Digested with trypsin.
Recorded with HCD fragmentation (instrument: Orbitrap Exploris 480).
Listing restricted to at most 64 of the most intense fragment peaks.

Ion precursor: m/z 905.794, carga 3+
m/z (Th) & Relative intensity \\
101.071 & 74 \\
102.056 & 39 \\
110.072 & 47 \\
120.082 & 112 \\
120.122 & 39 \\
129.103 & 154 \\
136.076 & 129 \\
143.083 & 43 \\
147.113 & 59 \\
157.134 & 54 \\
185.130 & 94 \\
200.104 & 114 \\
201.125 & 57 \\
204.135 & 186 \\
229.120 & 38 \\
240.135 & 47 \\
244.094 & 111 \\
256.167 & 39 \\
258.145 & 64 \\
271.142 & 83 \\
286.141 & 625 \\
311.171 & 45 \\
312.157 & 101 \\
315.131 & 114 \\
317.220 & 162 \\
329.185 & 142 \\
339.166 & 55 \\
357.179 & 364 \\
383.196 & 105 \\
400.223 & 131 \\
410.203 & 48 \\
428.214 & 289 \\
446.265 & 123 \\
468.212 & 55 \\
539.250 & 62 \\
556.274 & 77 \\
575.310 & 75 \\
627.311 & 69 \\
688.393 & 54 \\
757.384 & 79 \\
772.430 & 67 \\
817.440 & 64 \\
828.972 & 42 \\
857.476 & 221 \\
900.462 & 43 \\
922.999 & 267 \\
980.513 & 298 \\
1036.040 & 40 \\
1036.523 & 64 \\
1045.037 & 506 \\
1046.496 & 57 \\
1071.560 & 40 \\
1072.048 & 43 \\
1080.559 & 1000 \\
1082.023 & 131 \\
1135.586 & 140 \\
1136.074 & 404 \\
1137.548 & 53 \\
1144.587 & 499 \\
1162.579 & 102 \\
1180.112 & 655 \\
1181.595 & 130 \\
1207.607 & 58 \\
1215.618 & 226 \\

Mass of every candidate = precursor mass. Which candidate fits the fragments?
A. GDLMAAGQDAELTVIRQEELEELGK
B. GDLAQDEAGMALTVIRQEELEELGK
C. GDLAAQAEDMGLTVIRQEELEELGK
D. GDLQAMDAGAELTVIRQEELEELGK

C; GDLAAQAEDMGLTVIRQEELEELGK.

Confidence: 99%
Interpreted peaks: 1080.559 (y19++), 1180.112 (y21++), 286.141 (b3), 1045.037 (y18++), 1144.587 (y20++), 1136.074 (y20-NH3++), 357.179 (b4), 980.513 (y17++), 428.214 (b5), 922.999 (y16++), 1215.618 (y22++), 857.476 (y15++), 204.135 (y2), 317.220 (y3), 129.103 (y1-H2O), 329.185 (a4), 1135.586 (y20-H2O++), 400.223 (y7-H2O++), 446.265 (y4), 200.104 (int(AQ)), 185.130 (int(LA)), 271.142 (int(AAQ)), 556.274 (b6), 575.310 (y5), 101.071 (immonium Q), 627.311 (b7), 772.430 (y13++), 258.145 (a3), 817.440 (y7), 1036.523 (y18-NH3++), 539.250 (b6-NH3), 147.113 (y1), 201.125 (int(TV)), 339.166 (b4-H2O), 688.393 (y6), 157.134 (int(LA-CO)), 410.203 (b5-H2O), 1072.048 (y19-NH3++), 143.083 (int(AA)), 828.972 (y14++), 1071.560 (y19-H2O++), 1036.040 (y18-H2O++), 256.167 (int(LAA)), 102.056 (immonium E), 229.120 (int(DL))